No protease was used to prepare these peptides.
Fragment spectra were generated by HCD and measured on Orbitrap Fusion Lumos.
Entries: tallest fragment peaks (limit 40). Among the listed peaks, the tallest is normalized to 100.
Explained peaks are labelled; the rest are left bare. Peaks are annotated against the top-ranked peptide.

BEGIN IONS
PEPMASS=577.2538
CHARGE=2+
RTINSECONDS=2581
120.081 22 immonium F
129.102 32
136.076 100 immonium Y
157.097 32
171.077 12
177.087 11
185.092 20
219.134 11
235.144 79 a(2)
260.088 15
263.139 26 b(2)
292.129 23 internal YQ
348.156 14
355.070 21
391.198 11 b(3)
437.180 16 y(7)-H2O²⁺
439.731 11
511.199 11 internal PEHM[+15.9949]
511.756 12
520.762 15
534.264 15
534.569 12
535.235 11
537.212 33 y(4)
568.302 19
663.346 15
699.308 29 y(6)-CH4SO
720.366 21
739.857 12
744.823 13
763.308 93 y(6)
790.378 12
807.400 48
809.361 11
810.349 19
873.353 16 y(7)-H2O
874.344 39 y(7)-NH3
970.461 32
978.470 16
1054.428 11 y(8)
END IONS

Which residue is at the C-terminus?
Phenylalanine, F.

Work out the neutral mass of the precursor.
In daltons, 1152.493, from (m/z − 1.00728) × 2.

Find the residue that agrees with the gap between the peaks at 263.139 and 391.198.
Spacing 128.059 -> glutamine (Q), residue mass 128.059.

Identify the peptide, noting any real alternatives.
VYQPEHM[+15.9949]SF
Assignment confidence: secure
Alternative assignments: none found

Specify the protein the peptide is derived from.
Mitochondrial peptide methionine sulfoxide reductase (MSRA, Q9UJ68), residues 122 to 130.